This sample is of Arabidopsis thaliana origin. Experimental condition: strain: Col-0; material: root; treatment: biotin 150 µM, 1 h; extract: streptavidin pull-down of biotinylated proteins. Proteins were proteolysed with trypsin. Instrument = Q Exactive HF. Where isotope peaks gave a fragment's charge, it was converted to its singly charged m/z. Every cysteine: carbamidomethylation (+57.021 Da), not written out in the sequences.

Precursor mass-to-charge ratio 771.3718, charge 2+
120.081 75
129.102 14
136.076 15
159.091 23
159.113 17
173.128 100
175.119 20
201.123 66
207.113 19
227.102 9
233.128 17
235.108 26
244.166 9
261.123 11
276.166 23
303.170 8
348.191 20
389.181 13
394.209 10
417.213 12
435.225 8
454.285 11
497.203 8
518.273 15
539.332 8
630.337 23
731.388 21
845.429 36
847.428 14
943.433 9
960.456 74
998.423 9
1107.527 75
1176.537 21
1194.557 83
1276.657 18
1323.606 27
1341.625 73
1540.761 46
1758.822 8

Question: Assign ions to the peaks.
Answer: 175.12 -> y1, 276.17 -> y2, 630.34 -> y3, 731.39 -> y4, 845.43 -> y5, 960.46 -> y6, 1107.53 -> y7, 1194.56 -> y8, 1341.63 -> y9, 201.12 -> b2, 348.19 -> b3, 435.23 -> b4, 943.43 -> y6-NH3, 1176.54 -> y8-H2O, 1323.61 -> y9-H2O, 417.21 -> b4-H2O, 173.13 -> a2, 207.11 -> int FS-CO, 235.11 -> int FS, 497.20 -> int FSFD, 120.08 -> F immonium

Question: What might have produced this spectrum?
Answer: SIFSFDNTK(+226.08)TR
Match probability: 90%

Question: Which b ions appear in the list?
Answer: b2, b3 and b4.

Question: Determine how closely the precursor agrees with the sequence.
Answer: The theoretical value, m/z 771.3745, yields a relative error of -3.5 ppm.